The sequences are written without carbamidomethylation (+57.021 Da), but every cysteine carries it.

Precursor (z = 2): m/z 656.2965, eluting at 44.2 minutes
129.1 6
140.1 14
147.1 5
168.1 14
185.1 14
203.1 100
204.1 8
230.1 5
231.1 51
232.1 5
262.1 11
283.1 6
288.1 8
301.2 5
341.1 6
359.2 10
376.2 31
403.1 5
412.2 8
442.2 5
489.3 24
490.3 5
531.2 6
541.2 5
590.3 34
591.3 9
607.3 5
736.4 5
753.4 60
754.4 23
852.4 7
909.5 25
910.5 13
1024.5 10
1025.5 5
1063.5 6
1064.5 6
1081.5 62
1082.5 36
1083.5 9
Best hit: TEGDGVYTLNNE - 90%
Mods: none; Molecular formula: C54H82N14O24; Mass error: +12.0 ppm; Share of listed intensity explained: 84%; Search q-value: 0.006; From protein: Haptoglobin (HP, P00738); Protein positions: 119-130; Species: Homo sapiens; Measured neutral mass: 1310.578 Da
Assigned peaks:
a2	203.1
b2	231.1
y2	262.1
b3	288.1
y3-NH3	359.2
y3	376.2
b4	403.1
b5-H2O	442.2
y4	489.3
y4 isotope	490.3
a6	531.2
b6-H2O	541.2
y5	590.3
y5 isotope	591.3
y6-NH3	736.4
y6	753.4
y6 isotope	754.4
y7	852.4
y8	909.5
y8 isotope	910.5
y9	1024.5
y9 isotope	1025.5
y10-H2O	1063.5
y10-NH3	1064.5
y10	1081.5
y10 isotope	1082.5

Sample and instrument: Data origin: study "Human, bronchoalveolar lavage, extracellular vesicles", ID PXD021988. The sample under study is from Homo sapiens. Cleavage enzyme: trypsin. Acquired on Orbitrap Fusion Lumos. Fragment masses are of low resolution, good to about 0.5 m/z.